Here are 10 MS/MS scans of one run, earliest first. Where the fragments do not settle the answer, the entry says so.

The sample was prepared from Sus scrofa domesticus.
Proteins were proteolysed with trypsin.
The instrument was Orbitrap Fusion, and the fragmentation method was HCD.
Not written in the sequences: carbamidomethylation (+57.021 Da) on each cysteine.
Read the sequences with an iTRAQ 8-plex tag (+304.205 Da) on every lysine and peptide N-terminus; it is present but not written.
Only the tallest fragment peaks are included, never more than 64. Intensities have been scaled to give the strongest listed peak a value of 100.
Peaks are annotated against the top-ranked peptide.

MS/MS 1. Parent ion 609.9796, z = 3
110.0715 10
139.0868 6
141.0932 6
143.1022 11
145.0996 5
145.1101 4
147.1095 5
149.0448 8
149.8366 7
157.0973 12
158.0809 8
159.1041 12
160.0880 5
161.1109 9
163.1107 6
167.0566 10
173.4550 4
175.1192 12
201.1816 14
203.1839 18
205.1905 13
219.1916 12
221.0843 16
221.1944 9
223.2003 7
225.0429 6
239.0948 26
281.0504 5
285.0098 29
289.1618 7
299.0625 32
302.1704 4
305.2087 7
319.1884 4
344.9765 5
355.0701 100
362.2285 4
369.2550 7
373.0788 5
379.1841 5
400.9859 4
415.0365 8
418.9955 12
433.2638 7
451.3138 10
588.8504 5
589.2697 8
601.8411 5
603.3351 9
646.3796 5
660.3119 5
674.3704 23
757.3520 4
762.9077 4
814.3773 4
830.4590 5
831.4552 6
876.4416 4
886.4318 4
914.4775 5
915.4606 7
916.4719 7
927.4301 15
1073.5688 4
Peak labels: 175.12 is y1, 589.27 is y6, 660.31 is y7, 757.35 is y8, 379.18 is y8 2+, 814.38 is y9, 927.43 is y10, 362.23 is b1, 433.26 is b2, 603.34 is b4, 674.37 is b5, 830.46 is b7, 646.38 is a5, 305.21 is cleaved tag
Call: GAP[Oxidation]GAVGAP[Oxidation]GPAGANGDR (favoured)

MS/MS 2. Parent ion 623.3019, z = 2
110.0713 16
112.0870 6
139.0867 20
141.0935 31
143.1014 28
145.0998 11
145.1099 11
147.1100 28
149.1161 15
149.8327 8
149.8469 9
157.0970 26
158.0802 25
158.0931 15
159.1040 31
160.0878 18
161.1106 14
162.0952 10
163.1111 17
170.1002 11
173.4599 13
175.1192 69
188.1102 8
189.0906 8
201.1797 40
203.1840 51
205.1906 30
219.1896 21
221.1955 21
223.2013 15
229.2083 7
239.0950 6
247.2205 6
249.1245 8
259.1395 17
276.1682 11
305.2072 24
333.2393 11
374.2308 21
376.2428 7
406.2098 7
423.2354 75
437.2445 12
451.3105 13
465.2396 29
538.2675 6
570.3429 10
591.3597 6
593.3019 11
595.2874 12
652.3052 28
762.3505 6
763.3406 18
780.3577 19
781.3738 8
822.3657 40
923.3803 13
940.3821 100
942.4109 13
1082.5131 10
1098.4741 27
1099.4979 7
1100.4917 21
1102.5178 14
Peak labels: 175.12 is y1, 276.17 is y2, 423.24 is y3, 538.27 is y4, 595.29 is y5, 652.31 is y6, 780.36 is y7, 465.24 is b1, 593.30 is b2, 822.37 is b5, 158.09 is y1-NH3, 259.14 is y2-NH3, 406.21 is y3-NH3, 762.35 is y7-H2O, 763.34 is y7-NH3, 437.24 is a1, 112.09 is immonium R-NH3
Call: CQGGDFTR via the M+1 peak (secure)

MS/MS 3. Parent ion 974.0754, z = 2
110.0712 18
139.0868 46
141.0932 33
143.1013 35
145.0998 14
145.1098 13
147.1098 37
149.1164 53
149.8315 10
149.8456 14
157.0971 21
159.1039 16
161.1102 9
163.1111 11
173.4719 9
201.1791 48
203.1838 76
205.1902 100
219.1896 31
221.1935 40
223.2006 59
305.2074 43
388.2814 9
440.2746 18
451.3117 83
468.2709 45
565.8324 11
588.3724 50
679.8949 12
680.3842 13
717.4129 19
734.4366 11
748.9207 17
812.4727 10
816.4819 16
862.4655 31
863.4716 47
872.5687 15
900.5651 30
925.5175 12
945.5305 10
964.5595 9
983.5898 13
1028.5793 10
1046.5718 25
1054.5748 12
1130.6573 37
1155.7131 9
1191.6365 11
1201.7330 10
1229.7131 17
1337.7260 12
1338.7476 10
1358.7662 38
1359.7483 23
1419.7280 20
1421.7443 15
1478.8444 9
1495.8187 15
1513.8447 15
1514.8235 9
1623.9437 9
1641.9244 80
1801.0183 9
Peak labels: 451.31 is y1, 588.37 is y2, 717.41 is y3, 816.48 is y4, 945.53 is y5, 1046.57 is y6, 468.27 is b1, 900.57 is b2, 1130.66 is b4, 565.83 is b4 2+, 1229.71 is b5, 1358.77 is b6, 679.89 is b6 2+, 1495.82 is b7, 440.27 is a1, 872.57 is a2, 1201.73 is a5, 964.56 is precursor-H2O 2+, 110.07 is immonium H, 305.21 is cleaved tag
Call: YKTEVEHK via the M+1 peak (secure)
Protein match: Titin (A0A480SN35)
Position in protein: 4257-4264
Protein's organism: Sus scrofa

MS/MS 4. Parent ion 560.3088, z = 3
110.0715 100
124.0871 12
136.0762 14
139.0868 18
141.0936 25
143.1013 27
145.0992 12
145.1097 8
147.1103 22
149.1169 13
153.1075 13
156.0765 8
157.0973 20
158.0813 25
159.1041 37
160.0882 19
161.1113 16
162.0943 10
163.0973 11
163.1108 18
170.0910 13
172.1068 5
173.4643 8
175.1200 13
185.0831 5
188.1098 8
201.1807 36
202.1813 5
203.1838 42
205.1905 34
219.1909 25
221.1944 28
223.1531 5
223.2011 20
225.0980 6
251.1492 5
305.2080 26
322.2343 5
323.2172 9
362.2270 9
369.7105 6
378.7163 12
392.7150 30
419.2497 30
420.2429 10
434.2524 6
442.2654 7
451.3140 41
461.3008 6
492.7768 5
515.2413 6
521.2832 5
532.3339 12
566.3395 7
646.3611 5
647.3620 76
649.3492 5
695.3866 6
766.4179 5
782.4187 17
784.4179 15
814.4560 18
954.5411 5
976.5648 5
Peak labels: 451.31 is y1, 566.34 is y2, 695.39 is y3, 782.42 is y4, 419.25 is b1, 532.33 is b2, 647.36 is b3, 784.42 is b4, 392.72 is b4 2+, 492.78 is b6 2+, 766.42 is b4-H2O, 110.07 is immonium H, 305.21 is cleaved tag
Call: NIDHLSEDK (secure)
Protein match: Troponin T, fast skeletal muscle (TNNT3, Q75NG9)
Position in protein: 200-208
Protein's organism: Sus scrofa

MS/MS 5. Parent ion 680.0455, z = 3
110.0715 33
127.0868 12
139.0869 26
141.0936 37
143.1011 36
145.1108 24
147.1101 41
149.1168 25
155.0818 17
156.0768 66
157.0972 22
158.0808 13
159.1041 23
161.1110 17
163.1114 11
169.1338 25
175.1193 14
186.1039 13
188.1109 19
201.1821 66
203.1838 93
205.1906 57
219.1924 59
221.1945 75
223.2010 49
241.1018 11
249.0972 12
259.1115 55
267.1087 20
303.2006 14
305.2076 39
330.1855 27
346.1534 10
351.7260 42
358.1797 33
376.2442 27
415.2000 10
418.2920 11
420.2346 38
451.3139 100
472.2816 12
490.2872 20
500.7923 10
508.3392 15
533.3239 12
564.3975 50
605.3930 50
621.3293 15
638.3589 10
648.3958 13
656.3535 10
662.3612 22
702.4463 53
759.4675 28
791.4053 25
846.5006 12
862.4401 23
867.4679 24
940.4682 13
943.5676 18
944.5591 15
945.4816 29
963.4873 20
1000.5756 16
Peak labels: 451.31 is y1, 376.24 is b1, 490.29 is b2, 621.33 is b3, 656.35 is b6 2+, 472.28 is b2-H2O, 305.21 is cleaved tag
Call: ANMKEEFEK (uncertain)

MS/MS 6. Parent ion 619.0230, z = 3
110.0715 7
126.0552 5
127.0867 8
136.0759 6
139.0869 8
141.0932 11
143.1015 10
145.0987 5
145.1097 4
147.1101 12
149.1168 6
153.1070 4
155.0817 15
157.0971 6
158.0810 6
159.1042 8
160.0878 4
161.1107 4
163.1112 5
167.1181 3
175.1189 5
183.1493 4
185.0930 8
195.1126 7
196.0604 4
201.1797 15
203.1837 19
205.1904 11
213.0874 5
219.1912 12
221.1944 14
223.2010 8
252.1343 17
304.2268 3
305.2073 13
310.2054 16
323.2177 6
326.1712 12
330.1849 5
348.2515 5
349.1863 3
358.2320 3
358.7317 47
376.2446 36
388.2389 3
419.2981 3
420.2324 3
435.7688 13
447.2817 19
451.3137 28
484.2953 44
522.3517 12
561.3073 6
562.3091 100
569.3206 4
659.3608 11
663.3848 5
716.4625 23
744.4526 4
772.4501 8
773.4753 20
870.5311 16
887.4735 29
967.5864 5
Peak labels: 451.31 is y1, 522.35 is y2, 310.21 is y3 2+, 716.46 is y4, 358.73 is y4 2+, 773.48 is y5, 870.53 is y6, 435.77 is y6 2+, 967.59 is y7, 484.30 is y7 2+, 376.24 is b1, 447.28 is b2, 562.31 is b3, 659.36 is b4, 772.45 is b5, 887.47 is b6, 348.25 is a1, 744.45 is a5, 127.09 is int PG-CO, 155.08 is int PG, 167.12 is int PP-CO, 195.11 is int PP, 213.09 is int DP, 252.13 is int PPG, 326.17 is int DPI, 349.19 is int PPGP
Call: AADPIDPPGPPAK via the M+1 peak (secure)

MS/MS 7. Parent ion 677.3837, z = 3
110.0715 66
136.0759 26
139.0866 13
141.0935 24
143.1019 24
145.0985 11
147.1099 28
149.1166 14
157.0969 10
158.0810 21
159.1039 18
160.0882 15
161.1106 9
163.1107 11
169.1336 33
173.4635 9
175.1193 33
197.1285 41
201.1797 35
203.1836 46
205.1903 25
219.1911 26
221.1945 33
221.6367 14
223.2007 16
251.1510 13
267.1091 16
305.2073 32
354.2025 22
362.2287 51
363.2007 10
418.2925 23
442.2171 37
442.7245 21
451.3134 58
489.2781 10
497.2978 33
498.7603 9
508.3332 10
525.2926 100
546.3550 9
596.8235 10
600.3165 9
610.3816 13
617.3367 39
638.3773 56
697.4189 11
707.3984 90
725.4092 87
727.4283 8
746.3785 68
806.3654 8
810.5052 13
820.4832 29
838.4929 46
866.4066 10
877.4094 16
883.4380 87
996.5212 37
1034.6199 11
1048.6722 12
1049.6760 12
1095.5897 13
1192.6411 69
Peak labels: 175.12 is y1, 489.28 is y4, 617.34 is y5, 746.38 is y6, 883.44 is y7, 442.22 is y7 2+, 996.52 is y8, 498.76 is y8 2+, 1095.59 is y9, 1192.64 is y10, 596.82 is y10 2+, 362.23 is b1, 525.29 is b2, 638.38 is b3, 725.41 is b4, 838.49 is b5, 1034.62 is b7, 707.40 is b10 2+, 600.32 is y5-NH3, 866.41 is y7-NH3, 820.48 is b5-H2O, 497.30 is a2, 610.38 is a3, 697.42 is a4, 810.51 is a5, 169.13 is int PV-CO, 197.13 is int PV, 251.15 is int IH, 267.11 is int HE, 110.07 is immonium H, 136.08 is immonium Y
Call: GYISIPVIHEQNVTR (secure)
Protein match: BAG family molecular chaperone regulator 3 (BAG3, A0A0B8RTW8)
Position in protein: 207-221
Protein's organism: Sus scrofa

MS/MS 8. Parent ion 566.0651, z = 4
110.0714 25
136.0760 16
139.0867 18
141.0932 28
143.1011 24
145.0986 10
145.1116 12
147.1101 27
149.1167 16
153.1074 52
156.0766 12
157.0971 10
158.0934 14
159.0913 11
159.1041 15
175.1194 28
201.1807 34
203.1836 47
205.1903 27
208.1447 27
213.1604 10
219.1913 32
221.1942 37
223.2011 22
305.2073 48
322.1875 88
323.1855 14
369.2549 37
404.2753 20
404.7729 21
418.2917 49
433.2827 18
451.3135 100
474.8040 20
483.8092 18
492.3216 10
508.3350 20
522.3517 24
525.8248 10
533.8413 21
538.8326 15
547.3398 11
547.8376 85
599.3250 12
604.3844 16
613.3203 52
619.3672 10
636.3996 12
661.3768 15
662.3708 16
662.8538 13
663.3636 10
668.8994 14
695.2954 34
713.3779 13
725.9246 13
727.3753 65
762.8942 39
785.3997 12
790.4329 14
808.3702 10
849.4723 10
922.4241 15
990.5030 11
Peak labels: 175.12 is y1, 322.19 is y2, 695.30 is y5, 808.37 is y6, 922.42 is y7, 369.25 is b1 2+, 404.77 is b2 2+, 433.28 is b3 2+, 483.81 is b4 2+, 547.84 is b5 2+, 604.38 is b6 2+, 668.90 is b7 2+, 725.92 is b8 2+, 158.09 is y1-NH3, 474.80 is b4-H2O 2+, 538.83 is b5-H2O 2+, 305.21 is cleaved tag
Call: KAGTQIENIEEDFR via the M+3 peak (secure)

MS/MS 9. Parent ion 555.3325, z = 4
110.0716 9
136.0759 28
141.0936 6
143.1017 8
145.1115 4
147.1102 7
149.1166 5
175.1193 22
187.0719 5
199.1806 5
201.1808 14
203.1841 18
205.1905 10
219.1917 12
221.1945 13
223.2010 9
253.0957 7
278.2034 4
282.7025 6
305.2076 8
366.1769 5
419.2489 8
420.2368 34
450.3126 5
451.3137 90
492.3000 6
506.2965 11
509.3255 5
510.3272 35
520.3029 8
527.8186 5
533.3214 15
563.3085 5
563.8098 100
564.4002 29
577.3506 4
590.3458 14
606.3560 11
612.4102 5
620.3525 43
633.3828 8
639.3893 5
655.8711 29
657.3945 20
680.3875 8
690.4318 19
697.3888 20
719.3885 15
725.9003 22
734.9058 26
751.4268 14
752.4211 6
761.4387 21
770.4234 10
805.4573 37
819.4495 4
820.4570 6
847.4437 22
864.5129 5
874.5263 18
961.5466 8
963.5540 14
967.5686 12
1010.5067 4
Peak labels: 451.31 is y1, 564.40 is y2, 282.70 is y2 2+, 419.25 is b1, 520.30 is b2, 633.38 is b3, 761.44 is b4, 874.53 is b5, 506.30 is b6 2+, 563.81 is b7 2+, 620.35 is b8 2+, 655.87 is b9 2+, 734.91 is b11 2+, 770.42 is b12 2+, 697.39 is b10-H2O 2+, 725.90 is b11-H2O 2+, 492.30 is a2, 366.18 is int LHD, 110.07 is immonium H
Call: NTLQLHDLATGALLK via the M+2 peak (secure)

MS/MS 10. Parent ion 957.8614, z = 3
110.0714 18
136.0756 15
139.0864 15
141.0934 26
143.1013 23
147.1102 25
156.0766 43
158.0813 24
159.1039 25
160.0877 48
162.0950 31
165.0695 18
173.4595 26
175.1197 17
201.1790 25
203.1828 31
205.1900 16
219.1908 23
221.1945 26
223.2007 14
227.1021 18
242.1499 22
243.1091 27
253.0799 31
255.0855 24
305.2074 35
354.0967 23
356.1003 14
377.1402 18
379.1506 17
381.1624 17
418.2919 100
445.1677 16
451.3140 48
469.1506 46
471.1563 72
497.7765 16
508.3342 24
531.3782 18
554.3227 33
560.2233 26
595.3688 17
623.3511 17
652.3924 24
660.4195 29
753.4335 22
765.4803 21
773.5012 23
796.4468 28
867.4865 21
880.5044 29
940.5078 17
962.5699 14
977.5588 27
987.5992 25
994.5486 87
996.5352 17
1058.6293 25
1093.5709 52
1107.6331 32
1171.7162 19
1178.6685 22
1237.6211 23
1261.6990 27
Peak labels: 451.31 is y1, 508.33 is y2, 595.37 is y3, 796.45 is y5, 867.49 is y6, 996.54 is y7, 1093.57 is y8, 1237.62 is y10, 418.29 is b1, 652.39 is b3, 765.48 is b4, 880.50 is b5, 994.55 is b6, 1107.63 is b7, 1178.67 is b8, 1261.70 is b9-H2O
Call: ISFIDNIATLQLGSPEASNSGK via the M+1 peak (secure)